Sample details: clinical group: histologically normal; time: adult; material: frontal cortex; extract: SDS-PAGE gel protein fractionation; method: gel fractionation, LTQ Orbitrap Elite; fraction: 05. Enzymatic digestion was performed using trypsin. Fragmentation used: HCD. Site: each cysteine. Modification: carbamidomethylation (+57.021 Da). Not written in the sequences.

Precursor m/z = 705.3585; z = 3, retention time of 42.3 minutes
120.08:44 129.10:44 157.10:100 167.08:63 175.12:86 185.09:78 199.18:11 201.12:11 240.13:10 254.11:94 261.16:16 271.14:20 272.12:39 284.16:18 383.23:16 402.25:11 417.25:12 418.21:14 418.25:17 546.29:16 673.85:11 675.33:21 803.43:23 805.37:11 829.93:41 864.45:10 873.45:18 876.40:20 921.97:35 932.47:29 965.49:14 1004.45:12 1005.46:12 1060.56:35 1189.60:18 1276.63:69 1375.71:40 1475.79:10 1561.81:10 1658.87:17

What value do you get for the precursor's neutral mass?
The expression (m/z − 1.00728) × 3 evaluates to 2113.054 Da.

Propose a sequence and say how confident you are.
PSSPSPSVVSEKEKEELER [99%]

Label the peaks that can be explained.
a2 157.10
b2-H2O 167.08
y1 175.12
b2 185.09
b3-H2O 254.11
b3 272.12
internal PSV 284.16
internal PSVV 383.23
y3 417.25
y4 546.29
y5 675.33
y6 803.43
y14++ 829.93
y15-H2O++ 864.45
y15++ 873.45
y16++ 921.97
y7 932.47
y17++ 965.49
y8 1060.56
y9 1189.60
y10 1276.63
y11 1375.71
y13 1561.81
y14 1658.87

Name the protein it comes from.
Calcium-dependent secretion activator 1 (CADPS, Q9ULU8), residues 89 to 107.

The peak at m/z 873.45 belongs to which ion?
The ion observed at m/z 873.45 is y15++. It represents the last 15 residues (SPSVVSEKEKEELER), charge 2+.

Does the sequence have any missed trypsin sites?
Uncut after K12 and K14; total 2.

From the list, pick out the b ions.
b2 and b3.